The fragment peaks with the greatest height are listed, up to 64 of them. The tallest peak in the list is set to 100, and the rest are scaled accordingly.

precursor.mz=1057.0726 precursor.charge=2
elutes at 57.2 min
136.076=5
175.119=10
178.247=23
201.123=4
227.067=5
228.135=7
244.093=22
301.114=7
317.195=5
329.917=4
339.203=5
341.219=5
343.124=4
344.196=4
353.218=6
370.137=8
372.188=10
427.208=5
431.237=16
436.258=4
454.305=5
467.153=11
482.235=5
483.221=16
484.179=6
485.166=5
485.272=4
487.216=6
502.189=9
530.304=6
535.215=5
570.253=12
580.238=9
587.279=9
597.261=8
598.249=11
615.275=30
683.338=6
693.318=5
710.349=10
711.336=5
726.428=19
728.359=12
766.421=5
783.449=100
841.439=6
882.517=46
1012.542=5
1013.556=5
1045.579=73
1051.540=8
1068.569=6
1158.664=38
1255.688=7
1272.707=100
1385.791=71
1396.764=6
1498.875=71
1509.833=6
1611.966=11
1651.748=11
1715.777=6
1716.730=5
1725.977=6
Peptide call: DQGSNILLNLYVGPVVNAAR
Match confidence: near certain
Formula: C93H153N27O29
Explained intensity: 81%
Backbone bonds with an ion: 15 of 19
Observed mass: 2112.131 Da
Order not fixed by the main ion series: D1-Q2, S4-N5, P14-V15
Peak labels: imm. Y = 136.076; y1 = 175.119; b2-NH3 = 227.067; int. NI = 228.135; b2 = 244.093; b3 = 301.114; y3 = 317.195; int. NIL = 341.219; int. VGPV = 353.218; b4-H2O = 370.137; int. GSNI = 372.188; y4 = 431.237; int. NILL = 454.305; b5-H2O = 484.179; b5-NH3 = 485.166; b5 = 502.189; y5 = 530.304; a6 = 587.279; b6-H2O = 597.261; b6-NH3 = 598.249; b6 = 615.275; b7-H2O = 710.349; b7-NH3 = 711.336; y7 = 726.428; b7 = 728.359; y8-NH3 = 766.421; y8 = 783.449; b8 = 841.439; y9 = 882.517; y10 = 1045.579; b10-NH3 = 1051.540; b10 = 1068.569; y11 = 1158.664; y12-NH3 = 1255.688; y12 = 1272.707; y13 = 1385.791; y14 = 1498.875; y15 = 1611.966

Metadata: In terms of species, the sample is from Prevotella intermedia ATCC 25611 = DSM 20706. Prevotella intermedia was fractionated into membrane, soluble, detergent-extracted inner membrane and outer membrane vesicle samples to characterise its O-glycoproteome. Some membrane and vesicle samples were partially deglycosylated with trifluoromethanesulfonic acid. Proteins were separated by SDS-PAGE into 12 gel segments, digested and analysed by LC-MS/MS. Sample conditions: strain: ATCC 25611. Digest: trypsin. Mass spectrometer used: Orbitrap Fusion Lumos.